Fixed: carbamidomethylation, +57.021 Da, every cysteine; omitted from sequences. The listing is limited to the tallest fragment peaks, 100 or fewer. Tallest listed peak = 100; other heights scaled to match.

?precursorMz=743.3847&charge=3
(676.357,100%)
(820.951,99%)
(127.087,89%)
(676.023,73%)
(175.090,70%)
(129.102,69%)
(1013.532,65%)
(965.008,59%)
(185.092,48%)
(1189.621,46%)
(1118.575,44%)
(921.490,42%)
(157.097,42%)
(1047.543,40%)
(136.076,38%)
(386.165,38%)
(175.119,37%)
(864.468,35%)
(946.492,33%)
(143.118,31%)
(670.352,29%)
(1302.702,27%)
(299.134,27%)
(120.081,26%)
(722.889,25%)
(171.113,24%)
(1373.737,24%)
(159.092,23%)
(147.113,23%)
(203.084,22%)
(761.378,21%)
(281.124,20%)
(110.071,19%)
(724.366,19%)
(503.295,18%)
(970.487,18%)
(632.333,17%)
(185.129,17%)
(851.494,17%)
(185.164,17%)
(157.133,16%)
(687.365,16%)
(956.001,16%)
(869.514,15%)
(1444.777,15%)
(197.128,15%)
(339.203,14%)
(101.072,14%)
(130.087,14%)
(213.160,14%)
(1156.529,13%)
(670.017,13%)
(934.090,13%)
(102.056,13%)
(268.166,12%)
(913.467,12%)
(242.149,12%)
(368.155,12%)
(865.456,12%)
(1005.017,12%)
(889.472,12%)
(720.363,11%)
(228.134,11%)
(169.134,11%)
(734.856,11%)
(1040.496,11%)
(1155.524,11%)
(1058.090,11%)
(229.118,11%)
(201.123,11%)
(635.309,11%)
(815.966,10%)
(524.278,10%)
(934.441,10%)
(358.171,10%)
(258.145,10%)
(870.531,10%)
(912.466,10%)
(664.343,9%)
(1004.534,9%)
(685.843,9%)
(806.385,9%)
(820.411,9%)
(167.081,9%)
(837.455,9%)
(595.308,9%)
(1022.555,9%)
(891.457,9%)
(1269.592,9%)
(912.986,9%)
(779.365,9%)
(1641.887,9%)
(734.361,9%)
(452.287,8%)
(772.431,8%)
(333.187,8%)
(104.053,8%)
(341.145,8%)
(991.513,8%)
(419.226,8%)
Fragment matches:
102.056 → immonium E
104.053 → immonium M
175.090 → a2
175.119 → y1
203.084 → b2
242.149 → int. VAA
258.145 → int. GLS
268.166 → int. PVA
281.124 → int. PSN-H2O
299.134 → int. PSN
333.187 → y3
339.203 → int. PVAA
386.165 → int. PSNS
452.287 → int. PVAAL
503.295 → y5
524.278 → y10++
595.308 → y12++
632.333 → y6
676.023 → y21+++
676.357 → y21+++ isotope
687.365 → y14++
722.889 → y15++
761.378 → y7
772.431 → y16++
820.951 → y17++
864.468 → y18++
889.472 → y8
912.986 → y19-NH3++
921.490 → y19++
946.492 → y9
956.001 → y20-H2O++
965.008 → y20++
1004.534 → y21-H2O++
1005.017 → y21-NH3++
1013.532 → y21++
1047.543 → y10
1118.575 → y11
1189.621 → y12
1302.702 → y13
1373.737 → y14
1444.777 → y15
Peptide: AMPSNSPVAALAATGKEEGLSAR
Confidence: firm
Chemical formula: C93H158N28O33S; Calculated mass: 2227.1267 Da; Precursor mass error: +2.5 ppm; Intensity explained: 54%; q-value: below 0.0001; Protein's organism: Mus musculus; Order not fixed by the main ion series: A1-M2, G19-L20, S21-A22

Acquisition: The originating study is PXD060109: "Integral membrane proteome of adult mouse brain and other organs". Source species: Mus musculus. Sample conditions: genotype: wild type; material: skeletal muscle; extract: integral membrane fraction (carbonate-extracted); time: adult. Peptides were generated by digestion with trypsin.